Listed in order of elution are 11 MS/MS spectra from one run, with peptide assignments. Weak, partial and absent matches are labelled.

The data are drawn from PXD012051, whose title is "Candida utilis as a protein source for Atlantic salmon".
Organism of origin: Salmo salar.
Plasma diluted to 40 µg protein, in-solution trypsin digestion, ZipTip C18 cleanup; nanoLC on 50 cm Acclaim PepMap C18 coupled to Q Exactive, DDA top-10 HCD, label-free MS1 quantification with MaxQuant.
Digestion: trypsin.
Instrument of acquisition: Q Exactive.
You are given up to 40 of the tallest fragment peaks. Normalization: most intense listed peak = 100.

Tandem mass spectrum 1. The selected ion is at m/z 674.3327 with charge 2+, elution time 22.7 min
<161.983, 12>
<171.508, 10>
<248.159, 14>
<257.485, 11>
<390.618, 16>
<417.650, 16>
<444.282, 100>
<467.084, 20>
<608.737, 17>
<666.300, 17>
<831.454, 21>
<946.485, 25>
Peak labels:
y2: 248.159
y4: 444.282
y8: 831.454
y9: 946.485
Call: LC(+57.02)QDGTTQPVTK (90%)
Observed mass: 1346.651 Da; Peptide ends: one end was not made by the enzyme

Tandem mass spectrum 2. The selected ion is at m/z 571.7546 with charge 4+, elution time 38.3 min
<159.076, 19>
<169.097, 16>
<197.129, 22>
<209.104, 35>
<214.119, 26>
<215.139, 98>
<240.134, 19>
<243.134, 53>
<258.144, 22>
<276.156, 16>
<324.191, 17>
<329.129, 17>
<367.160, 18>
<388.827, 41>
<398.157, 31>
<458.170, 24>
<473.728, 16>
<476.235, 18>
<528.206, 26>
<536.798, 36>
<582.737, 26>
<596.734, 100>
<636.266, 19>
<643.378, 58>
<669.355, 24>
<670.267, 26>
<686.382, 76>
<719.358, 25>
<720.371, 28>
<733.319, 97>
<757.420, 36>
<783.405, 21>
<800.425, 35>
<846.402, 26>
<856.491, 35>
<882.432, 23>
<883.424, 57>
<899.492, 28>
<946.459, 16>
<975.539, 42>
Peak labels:
y2: 276.156
y4: 476.235
y5: 636.266
y6: 733.319
y6++: 367.160
y7: 846.402
b2: 209.104
b5++: 329.129
b9++: 528.206
b10++: 596.734
b10+++: 398.157
b11++: 670.267
y2-H2O: 258.144
PC(+57.02)AE internal: 458.170
Call: HAC(+57.02)C(+57.02)KDEPGHFVLPC(+57.02)AEEK (99%)
Species: Salmo salar; Observed mass: 2282.989 Da; Peptide ends: one end was not made by the enzyme

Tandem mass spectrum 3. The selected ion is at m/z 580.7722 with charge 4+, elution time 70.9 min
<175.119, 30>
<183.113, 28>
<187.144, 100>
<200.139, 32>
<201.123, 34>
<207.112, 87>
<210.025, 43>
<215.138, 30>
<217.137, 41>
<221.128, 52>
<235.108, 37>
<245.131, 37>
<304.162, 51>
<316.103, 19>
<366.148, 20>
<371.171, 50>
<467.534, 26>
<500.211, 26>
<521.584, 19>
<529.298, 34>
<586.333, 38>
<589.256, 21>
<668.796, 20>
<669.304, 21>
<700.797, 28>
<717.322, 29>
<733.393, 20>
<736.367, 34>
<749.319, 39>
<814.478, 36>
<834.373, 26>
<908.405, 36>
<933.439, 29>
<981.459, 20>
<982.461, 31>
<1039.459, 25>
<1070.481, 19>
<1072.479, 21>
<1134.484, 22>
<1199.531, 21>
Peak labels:
y1: 175.119
y10: 1134.484
y12++: 700.797
y12+++: 467.534
y13++: 749.319
b2: 235.108
b3: 366.148
y5-CH4SO: 589.256
y10-CH4SO: 1070.481
y11-CH4SO: 1199.531
y12-CH4SO++: 668.796
y13-CH4SO++: 717.322
a2: 207.112
y12-CH4SO++ isotope: 669.304
Call: AYMLLVMPHEGSSLHDM(+15.99)ESR isolated at M+1 (75%); alternatively something unlisted (25%)
Observed mass: 2319.060 Da (M+1 peak)

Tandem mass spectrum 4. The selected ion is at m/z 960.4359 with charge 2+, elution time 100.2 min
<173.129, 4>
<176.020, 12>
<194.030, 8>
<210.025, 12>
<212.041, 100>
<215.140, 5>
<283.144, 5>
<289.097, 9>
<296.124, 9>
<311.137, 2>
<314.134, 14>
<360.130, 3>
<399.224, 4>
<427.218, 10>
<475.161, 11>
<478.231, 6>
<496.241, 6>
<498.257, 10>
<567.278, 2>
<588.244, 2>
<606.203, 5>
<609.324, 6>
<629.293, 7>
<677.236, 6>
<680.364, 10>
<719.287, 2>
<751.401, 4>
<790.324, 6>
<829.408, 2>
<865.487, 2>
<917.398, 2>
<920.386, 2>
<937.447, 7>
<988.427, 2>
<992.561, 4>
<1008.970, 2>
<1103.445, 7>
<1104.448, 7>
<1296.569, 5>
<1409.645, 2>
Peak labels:
y7: 937.447
y10: 1296.569
y11: 1409.645
b2: 311.137
a2: 283.144
Call: YFAEITEEPQC(+57.02)VMFR (65%); alternatively something unlisted (35%)
Observed mass: 1918.857 Da

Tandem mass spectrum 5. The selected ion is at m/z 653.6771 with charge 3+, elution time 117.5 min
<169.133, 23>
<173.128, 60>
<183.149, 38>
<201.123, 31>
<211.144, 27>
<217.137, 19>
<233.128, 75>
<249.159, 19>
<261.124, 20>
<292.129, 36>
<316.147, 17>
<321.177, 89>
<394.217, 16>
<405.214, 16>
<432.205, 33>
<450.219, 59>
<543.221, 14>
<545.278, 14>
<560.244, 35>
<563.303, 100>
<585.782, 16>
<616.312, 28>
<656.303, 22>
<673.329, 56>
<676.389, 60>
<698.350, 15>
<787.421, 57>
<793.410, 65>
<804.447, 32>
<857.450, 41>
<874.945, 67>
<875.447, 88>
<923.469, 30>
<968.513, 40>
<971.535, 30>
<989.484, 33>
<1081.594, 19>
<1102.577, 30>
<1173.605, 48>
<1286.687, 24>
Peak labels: nothing assigned
Call: no reliable match
Observed mass: 1958.009 Da

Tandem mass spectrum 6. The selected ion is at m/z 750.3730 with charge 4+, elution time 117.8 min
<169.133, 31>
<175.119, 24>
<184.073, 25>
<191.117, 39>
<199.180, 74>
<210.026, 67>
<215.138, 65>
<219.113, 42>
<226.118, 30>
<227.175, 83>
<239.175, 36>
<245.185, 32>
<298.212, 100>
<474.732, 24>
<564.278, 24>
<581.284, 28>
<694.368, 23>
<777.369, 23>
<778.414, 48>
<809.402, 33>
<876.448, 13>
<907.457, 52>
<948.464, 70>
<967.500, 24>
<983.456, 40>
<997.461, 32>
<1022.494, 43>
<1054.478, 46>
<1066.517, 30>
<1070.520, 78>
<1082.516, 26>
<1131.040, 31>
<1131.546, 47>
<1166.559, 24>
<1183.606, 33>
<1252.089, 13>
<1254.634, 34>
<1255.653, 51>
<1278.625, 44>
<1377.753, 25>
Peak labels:
y2: 245.185
b2: 219.113
b11: 1278.625
b19++: 1066.517
b20++: 1131.040
b21++: 1166.559
y2-H2O: 227.175
y3-H2O: 298.212
b23-NH3++: 1252.089
a2: 191.117
b20++ isotope: 1131.546
Call: FASPQLDHWPVPGGHQYTLEATSYALL (90%)
Observed mass: 2997.463 Da; Peptide ends: one end was not made by the enzyme

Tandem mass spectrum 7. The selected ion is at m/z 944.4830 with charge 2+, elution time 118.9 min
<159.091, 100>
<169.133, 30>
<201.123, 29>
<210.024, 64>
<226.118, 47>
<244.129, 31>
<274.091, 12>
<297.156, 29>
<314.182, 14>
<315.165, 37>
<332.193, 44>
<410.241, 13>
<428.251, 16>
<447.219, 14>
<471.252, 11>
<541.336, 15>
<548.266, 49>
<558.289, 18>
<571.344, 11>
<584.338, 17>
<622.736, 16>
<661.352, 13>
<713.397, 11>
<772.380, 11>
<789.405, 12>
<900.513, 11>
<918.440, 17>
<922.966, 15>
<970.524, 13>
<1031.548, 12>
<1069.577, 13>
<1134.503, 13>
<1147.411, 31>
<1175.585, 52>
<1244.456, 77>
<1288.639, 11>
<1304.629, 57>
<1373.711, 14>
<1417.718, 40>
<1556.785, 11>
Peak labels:
y3: 332.193
y4: 447.219
y5: 548.266
y6: 661.352
y7: 789.405
y8: 918.440
y9: 1031.548
y11: 1175.585
y12: 1304.629
y13: 1417.718
b4: 471.252
b5: 584.338
b6: 713.397
b9: 970.524
b14: 1556.785
y3-H2O: 314.182
y7-NH3: 772.380
a3: 315.165
SI internal: 201.123
DK internal: 244.129
ADKL internal: 428.251
Call: (+43.01)-IADKLEGSIEQITDQGK (75%); alternatively something unlisted (25%)
Observed mass: 1886.951 Da

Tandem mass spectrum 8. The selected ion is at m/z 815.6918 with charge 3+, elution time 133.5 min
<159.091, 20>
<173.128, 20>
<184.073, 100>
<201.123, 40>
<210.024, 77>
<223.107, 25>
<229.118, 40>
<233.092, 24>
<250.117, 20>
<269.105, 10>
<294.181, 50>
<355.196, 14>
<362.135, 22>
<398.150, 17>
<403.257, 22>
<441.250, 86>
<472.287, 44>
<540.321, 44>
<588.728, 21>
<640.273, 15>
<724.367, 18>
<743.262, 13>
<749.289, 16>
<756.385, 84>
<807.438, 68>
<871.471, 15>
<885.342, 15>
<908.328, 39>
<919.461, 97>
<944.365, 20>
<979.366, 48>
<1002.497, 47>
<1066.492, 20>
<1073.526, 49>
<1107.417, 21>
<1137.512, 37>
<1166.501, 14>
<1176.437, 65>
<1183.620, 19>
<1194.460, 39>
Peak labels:
y2: 294.181
y3: 441.250
y4: 540.321
y6: 756.385
y7: 919.461
y8: 1066.492
y9: 1137.512
b7: 908.328
b8: 979.366
b9: 1107.417
b10: 1194.460
y8-CH4SO: 1002.497
y9-CH4SO: 1073.526
b2-H2O: 233.092
b3-H2O: 362.135
b10-H2O: 1176.437
b10-H2O++: 588.728
b16-NH3++: 944.365
a2: 223.107
SL-CO internal: 173.128
SL internal: 201.123
EV internal: 229.118
HM internal: 269.105
MEH internal: 398.150
Call: YSEMEHMAQSLAM(+15.99)YSEVFFK isolated at M+1 (99%)
Species: Salmo salar; Observed mass: 2444.054 Da (M+1 peak)

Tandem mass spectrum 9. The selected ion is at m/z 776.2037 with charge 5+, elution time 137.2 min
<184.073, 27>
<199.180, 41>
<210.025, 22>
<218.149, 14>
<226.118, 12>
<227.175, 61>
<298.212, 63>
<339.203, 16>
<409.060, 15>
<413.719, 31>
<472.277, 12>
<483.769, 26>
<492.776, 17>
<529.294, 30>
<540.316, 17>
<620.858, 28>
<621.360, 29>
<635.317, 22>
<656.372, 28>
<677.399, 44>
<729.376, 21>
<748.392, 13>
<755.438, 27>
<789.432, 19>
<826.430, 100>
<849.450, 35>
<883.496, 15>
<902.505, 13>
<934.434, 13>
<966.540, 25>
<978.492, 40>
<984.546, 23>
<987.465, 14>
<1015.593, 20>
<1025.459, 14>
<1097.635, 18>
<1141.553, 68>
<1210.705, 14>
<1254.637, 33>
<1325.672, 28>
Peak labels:
y4: 472.277
y5: 529.294
y7: 729.376
y8: 826.430
y8++: 413.719
b6: 656.372
b7: 755.438
b8: 883.496
b9: 984.546
b9++: 492.776
b10: 1097.635
b11: 1210.705
b9-H2O: 966.540
b9-H2O++: 483.769
b10-H2O++: 540.316
ALL internal: 298.212
Call: GRIDTIVQTLLVEAEGTQETVSHNALLC(+57.02)PAEGPVEK isolated at M+2 (80%); alternatively GRIDTIVQTLLVEAEGTQETVSHN(+0.98)ALLC(+57.02)PAEGPVEK isolated at M+1 (5%)
A deamidated peptide is hard to tell from a heavier isotope of the unmodified one.
Species: Salmo salar; Observed mass: 3875.982 Da (M+2 peak)

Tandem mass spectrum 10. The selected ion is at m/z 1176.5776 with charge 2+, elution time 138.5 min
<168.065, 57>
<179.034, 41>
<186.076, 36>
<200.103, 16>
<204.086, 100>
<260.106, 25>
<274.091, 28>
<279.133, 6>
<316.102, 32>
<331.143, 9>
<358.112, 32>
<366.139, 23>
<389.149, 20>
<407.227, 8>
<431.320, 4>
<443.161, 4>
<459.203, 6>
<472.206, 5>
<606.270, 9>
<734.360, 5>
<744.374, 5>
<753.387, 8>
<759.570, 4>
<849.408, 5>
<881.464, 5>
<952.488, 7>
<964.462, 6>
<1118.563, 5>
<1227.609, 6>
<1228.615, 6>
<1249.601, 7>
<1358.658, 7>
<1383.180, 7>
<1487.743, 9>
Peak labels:
y3: 407.227
b2: 260.106
b3: 331.143
b4: 459.203
b5: 606.270
b6: 734.360
b12: 1358.658
b17-H2O++: 964.462
Call: MQAQFKPLADDLQAQMEQLF (90%)
Species: Salmo salar; Observed mass: 2351.141 Da; Peptide ends: one end was not made by the enzyme

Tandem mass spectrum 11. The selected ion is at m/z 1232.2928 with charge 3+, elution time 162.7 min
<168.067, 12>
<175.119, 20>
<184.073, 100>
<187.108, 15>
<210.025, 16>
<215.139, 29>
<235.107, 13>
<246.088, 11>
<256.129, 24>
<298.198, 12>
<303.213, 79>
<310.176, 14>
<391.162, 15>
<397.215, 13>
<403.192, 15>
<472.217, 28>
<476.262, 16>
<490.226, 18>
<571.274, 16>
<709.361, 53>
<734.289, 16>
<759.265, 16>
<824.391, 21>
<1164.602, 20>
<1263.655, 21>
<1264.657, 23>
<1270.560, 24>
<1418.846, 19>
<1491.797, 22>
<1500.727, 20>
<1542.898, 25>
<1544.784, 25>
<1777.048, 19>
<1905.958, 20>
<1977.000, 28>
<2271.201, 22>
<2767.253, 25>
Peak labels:
y1: 175.119
y2: 303.213
y6: 709.361
y7: 824.391
y10: 1164.602
y11: 1263.655
y13: 1491.797
y17: 1905.958
y18: 1977.000
y20: 2271.201
y27++: 1544.784
b2: 187.108
b3-H2O: 256.129
b4-H2O: 403.192
b5-H2O: 490.226
SF internal: 235.107
y11 isotope: 1264.657
Call: VSSFSVSPN(+0.98)YEIIFFASDVLEVVNIIDFSGDKR (60%); alternatively VSSFSVSPNYEIIFFASDVLEVVNIIDFSGDKR isolated at M+1 (30%)
A deamidated peptide is hard to tell from a heavier isotope of the unmodified one.
Species: Salmo salar; Observed mass: 3693.857 Da